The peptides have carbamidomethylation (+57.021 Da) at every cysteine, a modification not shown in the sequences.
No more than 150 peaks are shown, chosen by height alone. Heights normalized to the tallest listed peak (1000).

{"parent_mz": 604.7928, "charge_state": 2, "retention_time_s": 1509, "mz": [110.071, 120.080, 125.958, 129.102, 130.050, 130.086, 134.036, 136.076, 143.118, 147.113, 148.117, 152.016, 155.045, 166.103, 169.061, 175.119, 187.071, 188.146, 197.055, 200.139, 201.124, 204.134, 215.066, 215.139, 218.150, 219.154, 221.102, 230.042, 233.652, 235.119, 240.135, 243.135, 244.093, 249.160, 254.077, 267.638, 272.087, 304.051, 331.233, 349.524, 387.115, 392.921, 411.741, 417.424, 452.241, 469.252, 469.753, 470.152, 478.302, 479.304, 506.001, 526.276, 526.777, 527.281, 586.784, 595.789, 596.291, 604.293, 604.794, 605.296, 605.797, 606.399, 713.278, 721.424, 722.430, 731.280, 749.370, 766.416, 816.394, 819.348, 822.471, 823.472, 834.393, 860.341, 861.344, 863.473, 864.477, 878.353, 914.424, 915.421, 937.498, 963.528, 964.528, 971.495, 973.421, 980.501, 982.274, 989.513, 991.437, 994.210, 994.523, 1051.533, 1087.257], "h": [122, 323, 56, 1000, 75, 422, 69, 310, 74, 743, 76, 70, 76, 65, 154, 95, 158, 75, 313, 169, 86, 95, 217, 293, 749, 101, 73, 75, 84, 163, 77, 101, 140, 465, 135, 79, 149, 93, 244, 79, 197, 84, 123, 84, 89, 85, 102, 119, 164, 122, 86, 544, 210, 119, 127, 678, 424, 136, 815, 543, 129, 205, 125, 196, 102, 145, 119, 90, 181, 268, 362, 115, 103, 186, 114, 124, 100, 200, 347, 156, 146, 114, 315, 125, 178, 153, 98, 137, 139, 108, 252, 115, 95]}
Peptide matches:
1) [+42.0106]-DGGDTDKFLAK: probable
Mods: acetylation on the N-terminus
Monoisotopic mass: 1207.5721 Da
Explained intensity: 65%
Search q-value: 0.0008
Order taken from the database: none
Identified fragments:
ion	m/z
immonium F	120.080
y1-H2O	129.102
a1	130.050
y1-NH3	130.086
y1	147.113
y1 isotope	148.117
a2	187.071
b2-H2O	197.055
y2-H2O	200.139
y2-NH3	201.124
b2	215.066
y2	218.150
y2 isotope	219.154
a3	244.093
b3-H2O	254.077
b3	272.087
y3	331.233
b4	387.115
y7++	411.741
y8++	469.252
b5-H2O	470.152
y4	478.302
y10++	526.276
y10++ isotope	526.777
y10++ 2nd isotope	527.281
p-H2O++	595.789
p-H2O++ isotope	596.291
p++	604.794
p++ isotope	605.296
p++ 2nd isotope	605.797
y5	606.399
b7-H2O	713.278
y6	721.424
y6 isotope	722.430
b7	731.280
y7	822.471
y7 isotope	823.472
b8-H2O	860.341
b8-H2O isotope	861.344
b8	878.353
y8	937.498
b9-H2O	973.421
b9	991.437
y9	994.523
y10	1051.533

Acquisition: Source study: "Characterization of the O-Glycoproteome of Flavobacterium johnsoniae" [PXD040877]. The sample originates from Flavobacterium johnsoniae UW101. Experimental condition: strain: UW101; extract: SDS-PAGE gel bands, trypsin digest. Protease for the digest: trypsin. The mass spectrometer used for acquisition was Orbitrap Fusion Lumos.